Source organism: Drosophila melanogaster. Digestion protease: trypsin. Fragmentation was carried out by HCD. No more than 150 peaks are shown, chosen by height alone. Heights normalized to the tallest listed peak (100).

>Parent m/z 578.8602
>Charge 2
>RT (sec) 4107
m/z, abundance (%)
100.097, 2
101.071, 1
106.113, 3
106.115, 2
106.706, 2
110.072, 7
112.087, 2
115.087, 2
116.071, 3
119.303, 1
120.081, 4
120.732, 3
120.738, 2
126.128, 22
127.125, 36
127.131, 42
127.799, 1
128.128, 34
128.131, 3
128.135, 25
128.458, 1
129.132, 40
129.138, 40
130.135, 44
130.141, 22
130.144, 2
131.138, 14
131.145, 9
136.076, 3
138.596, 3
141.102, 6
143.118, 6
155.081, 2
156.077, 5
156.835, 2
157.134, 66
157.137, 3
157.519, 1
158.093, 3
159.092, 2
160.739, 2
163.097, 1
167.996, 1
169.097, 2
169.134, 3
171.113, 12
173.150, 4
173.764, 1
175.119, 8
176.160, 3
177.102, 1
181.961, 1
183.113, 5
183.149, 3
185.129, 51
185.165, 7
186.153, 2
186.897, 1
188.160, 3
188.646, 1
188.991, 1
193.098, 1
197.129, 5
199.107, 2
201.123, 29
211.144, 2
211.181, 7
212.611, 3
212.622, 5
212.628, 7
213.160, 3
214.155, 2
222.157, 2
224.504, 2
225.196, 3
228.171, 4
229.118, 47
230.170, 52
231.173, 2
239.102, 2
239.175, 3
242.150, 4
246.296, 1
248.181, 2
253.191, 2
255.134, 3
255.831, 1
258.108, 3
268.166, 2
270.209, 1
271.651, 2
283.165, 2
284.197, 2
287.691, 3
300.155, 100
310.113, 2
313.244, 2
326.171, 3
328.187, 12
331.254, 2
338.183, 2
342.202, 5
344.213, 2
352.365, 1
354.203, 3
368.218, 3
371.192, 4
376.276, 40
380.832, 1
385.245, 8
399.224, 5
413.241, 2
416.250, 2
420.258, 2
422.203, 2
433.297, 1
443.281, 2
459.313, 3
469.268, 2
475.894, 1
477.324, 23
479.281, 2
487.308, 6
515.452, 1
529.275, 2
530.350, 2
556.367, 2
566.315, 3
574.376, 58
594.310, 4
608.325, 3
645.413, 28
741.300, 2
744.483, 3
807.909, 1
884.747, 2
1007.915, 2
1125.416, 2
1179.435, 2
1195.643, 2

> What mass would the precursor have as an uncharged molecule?
(m/z − 1.00728) × 2 = 1155.706 Da.

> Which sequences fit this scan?
1. AIDLVAPTK(tmt) - 99%

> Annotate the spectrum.
b_3 = 300.16 | a_2 = 157.13 | y_3 = 574.38 | intact tag = 230.17 | b_2 = 185.13 | int. ID = 229.12 | tag reporter = 130.14 | tag reporter = 127.13 | tag reporter = 129.14 | y_1 = 376.28 | tag reporter = 129.13 | tag reporter = 127.13 | tag reporter = 128.13 | int. ID-CO = 201.12 | y_4 = 645.41 | tag reporter = 128.14 | y_2 = 477.32 | tag reporter = 130.14 | tag reporter = 126.13 | tag reporter = 131.14 | int. VA = 171.11 | int. DLV = 328.19 | tag reporter = 131.15 | a_4 = 385.25 | int. LV-CO = 185.17 | int. VA-CO = 143.12 | int. AP-CO = 141.10 | int. IDL = 342.20 | int. DLVA = 399.22 | int. LV = 213.16 | y_2-H2O = 459.31 | y_5 = 744.48 | tag reporter = 128.13 | int. VAP = 268.17 | int. LVA = 284.20 | b_4 = 413.24 | y_3-H2O = 556.37 | int. AP = 169.10 | tag reporter = 130.14 | intact tag isotope = 231.17 | int. PT = 199.11

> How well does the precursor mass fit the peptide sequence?
Taking 578.8606 as the calculated m/z, the error equals -0.7 ppm.